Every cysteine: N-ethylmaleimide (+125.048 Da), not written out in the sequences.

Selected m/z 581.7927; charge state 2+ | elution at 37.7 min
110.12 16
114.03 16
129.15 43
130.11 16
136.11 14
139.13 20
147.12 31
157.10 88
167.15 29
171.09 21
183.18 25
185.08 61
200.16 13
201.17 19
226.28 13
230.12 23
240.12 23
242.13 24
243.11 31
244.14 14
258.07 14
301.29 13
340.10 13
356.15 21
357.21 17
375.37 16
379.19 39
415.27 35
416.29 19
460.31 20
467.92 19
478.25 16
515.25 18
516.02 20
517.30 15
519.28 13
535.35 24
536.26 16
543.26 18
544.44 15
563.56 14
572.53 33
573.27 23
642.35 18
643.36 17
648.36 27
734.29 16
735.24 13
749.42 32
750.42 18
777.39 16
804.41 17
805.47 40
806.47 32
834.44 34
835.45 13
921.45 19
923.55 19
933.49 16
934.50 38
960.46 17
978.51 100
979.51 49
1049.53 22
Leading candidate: [Acetyl]-AAGSGELGVTMK
Est. probability: 85%
Modified residues: acetylation on the N-terminus; Elemental formula: C48H83N13O18S; Calculated monoisotopic mass: 1161.5700 Da; Error: +0.8 ppm; Share of listed intensity explained: 48%; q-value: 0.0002; Taxon: Homo sapiens; Measured neutral mass: 1161.571 Da
Assignments: y10 978.51, a2 157.10, b2 185.08, y10 isotope 979.51, y1-H2O 129.15, y3 379.19, y8 834.44, precursor-H2O(2+) 572.53, y1 147.12, b2-H2O 167.15, y6 648.36, b3 242.13, y5 535.35, y11 1049.53, y4-H2O 460.31, y9 921.45, b6 515.25, y10-H2O 960.46, b1 114.03, y7 777.39, y4 478.25, y5-H2O 517.30, y8 isotope 835.45

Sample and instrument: Species listed for the study: Homo sapiens and Mus musculus. The sample: extract: in-gel tryptic digest. The proteins underwent trypsin digestion. Instrument used: Orbitrap Fusion Lumos. Fragmentation used: HCD. The fragment scans are low resolution (about ±0.5 m/z).